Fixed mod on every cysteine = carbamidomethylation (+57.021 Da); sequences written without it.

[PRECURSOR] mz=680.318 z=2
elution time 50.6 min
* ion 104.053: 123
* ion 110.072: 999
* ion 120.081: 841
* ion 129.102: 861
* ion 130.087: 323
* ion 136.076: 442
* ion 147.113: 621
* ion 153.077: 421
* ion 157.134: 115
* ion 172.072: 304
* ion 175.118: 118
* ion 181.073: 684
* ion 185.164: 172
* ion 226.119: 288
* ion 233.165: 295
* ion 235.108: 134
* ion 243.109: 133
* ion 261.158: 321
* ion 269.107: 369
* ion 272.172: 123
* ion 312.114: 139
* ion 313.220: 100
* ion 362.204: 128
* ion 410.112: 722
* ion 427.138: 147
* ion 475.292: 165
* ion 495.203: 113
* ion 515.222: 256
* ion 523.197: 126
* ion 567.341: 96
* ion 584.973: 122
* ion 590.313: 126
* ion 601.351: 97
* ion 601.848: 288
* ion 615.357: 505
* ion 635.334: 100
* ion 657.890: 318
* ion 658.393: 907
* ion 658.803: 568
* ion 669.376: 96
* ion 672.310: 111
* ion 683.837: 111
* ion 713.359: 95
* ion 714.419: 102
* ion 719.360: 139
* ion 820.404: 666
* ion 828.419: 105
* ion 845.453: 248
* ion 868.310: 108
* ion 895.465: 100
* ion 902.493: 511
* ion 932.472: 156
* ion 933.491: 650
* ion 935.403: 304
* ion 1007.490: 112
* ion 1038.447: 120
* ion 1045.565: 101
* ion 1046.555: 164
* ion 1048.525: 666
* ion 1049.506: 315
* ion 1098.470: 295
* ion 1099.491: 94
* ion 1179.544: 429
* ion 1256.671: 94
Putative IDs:
- [Carbamyl]-HMDITEDLTNK - almost certain, 99%
Modified residues: carbamylation on the N-terminus
Theoretical neutral mass: 1358.6136 Da
Neutral mass: 1358.621 Da
Stretches of unproven order: none
Fragment ions:
* ion 104.053: 123 [Imm-M]
* ion 110.072: 999 [Imm-H]
* ion 120.081: 841 [?]
* ion 129.102: 861 [y1-18]
* ion 130.087: 323 [y1-17]
* ion 136.076: 442 [?]
* ion 147.113: 621 [y1]
* ion 153.077: 421 [a1]
* ion 157.134: 115 [?]
* ion 172.072: 304 [?]
* ion 175.118: 118 [?]
* ion 181.073: 684 [b1]
* ion 185.164: 172 [?]
* ion 226.119: 288 [?]
* ion 233.165: 295 [?]
* ion 235.108: 134 [?]
* ion 243.109: 133 [?]
* ion 261.158: 321 [y2]
* ion 269.107: 369 [?]
* ion 272.172: 123 [?]
* ion 312.114: 139 [b2]
* ion 313.220: 100 [?]
* ion 362.204: 128 [y3]
* ion 410.112: 722 [?]
* ion 427.138: 147 [b3]
* ion 475.292: 165 [y4]
* ion 495.203: 113 [?]
* ion 515.222: 256 [?]
* ion 523.197: 126 [?]
* ion 567.341: 96 [?]
* ion 584.973: 122 [?]
* ion 590.313: 126 [y5]
* ion 601.351: 97 [?]
* ion 601.848: 288 [?]
* ion 615.357: 505 [?]
* ion 635.334: 100 [?]
* ion 657.890: 318 [?]
* ion 658.393: 907 [?]
* ion 658.803: 568 [?]
* ion 669.376: 96 [?]
* ion 672.310: 111 [?]
* ion 683.837: 111 [?]
* ion 713.359: 95 [?]
* ion 714.419: 102 [?]
* ion 719.360: 139 [y6]
* ion 820.404: 666 [y7]
* ion 828.419: 105 [?]
* ion 845.453: 248 [?]
* ion 868.310: 108 [?]
* ion 895.465: 100 [?]
* ion 902.493: 511 [?]
* ion 932.472: 156 [?]
* ion 933.491: 650 [y8]
* ion 935.403: 304 [?]
* ion 1007.490: 112 [?]
* ion 1038.447: 120 [?]
* ion 1045.565: 101 [?]
* ion 1046.555: 164 [?]
* ion 1048.525: 666 [y9]
* ion 1049.506: 315 [?]
* ion 1098.470: 295 [?]
* ion 1099.491: 94 [b9]
* ion 1179.544: 429 [y10]
* ion 1256.671: 94 [?]

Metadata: Sample: Homo sapiens. Peptides were generated by digestion with trypsin. Fragmentation was carried out by HCD.